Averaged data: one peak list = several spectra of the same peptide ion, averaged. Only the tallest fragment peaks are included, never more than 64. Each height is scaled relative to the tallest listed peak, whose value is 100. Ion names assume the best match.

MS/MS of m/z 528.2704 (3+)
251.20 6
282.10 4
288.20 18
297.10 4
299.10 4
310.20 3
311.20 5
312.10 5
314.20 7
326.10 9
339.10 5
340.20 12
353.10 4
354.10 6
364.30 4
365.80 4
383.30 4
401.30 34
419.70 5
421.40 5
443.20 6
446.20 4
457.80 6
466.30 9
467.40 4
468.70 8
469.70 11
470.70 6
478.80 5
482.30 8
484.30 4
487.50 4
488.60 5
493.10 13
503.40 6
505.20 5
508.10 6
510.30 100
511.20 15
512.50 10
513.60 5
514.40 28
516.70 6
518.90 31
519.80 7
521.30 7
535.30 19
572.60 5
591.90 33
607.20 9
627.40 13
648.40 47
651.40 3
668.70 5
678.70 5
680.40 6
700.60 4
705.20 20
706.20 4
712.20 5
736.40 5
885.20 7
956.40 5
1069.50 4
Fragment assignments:
288.20 y2
383.30 y3-H2O
401.30 y3
443.20 b7²⁺
469.70 b8-H2O²⁺
478.80 b8²⁺
514.40 y4
535.30 b9²⁺
591.90 b10²⁺
607.20 b5
627.40 y5
648.40 b11²⁺
705.20 b12²⁺
956.40 b8
1069.50 b9
ID: C[Carbamidomethyl]M[Oxidation]DALYDALLLLR [99%]
Chemical formula: C69H115N17O21S2
Monoisotopic mass: 1581.7895 Da
Backbone bonds with an ion: 7 of 12
Protein: SAGA complex/transcription factor TFIID complex subunit Taf6 (taf6, O74462)
Residues: 396-408
Species: Schizosaccharomyces pombe

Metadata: The sample was prepared from Schizosaccharomyces pombe. Precursors were fragmented using CID. Low-resolution MS/MS; allow 0.5 m/z on fragment masses.